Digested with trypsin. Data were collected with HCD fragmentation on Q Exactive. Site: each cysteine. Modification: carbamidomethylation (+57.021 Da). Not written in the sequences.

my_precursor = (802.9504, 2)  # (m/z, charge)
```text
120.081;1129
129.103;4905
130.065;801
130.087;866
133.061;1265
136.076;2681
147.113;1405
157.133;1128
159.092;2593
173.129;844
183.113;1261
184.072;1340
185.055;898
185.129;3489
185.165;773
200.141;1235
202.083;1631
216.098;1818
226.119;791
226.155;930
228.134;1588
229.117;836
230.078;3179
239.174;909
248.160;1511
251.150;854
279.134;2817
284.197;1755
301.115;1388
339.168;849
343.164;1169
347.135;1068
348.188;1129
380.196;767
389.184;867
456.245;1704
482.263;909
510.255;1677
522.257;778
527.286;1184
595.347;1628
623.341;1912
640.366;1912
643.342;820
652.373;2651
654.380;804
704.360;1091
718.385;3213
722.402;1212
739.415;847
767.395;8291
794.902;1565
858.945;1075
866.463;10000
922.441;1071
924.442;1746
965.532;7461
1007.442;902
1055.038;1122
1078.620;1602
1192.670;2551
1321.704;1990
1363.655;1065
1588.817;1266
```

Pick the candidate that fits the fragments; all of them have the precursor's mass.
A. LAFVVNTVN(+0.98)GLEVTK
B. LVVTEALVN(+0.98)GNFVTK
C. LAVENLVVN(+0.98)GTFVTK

C, peptide LAVENLVVN(+0.98)GTFVTK. Ion types: b and y; matched: 3 for A, 2 for B and 14 for C.

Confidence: 99%
Identified fragments:
147.113,y1
248.160,y2
595.347,y5
652.373,y6
767.395,y7
866.463,y8
965.532,y9
1078.620,y10
1192.670,y11
1321.704,y12
185.129,b2
284.197,b3
527.286,b5
640.366,b6
129.103,y1-H2O
130.087,y1-NH3
510.255,b5-NH3
623.341,b6-NH3
722.402,b7-NH3
157.133,a2
200.141,int(NL-CO)
228.134,int(NL)
229.117,int(VE)
343.164,int(VEN)
456.245,int(VENL)
120.081,imm. F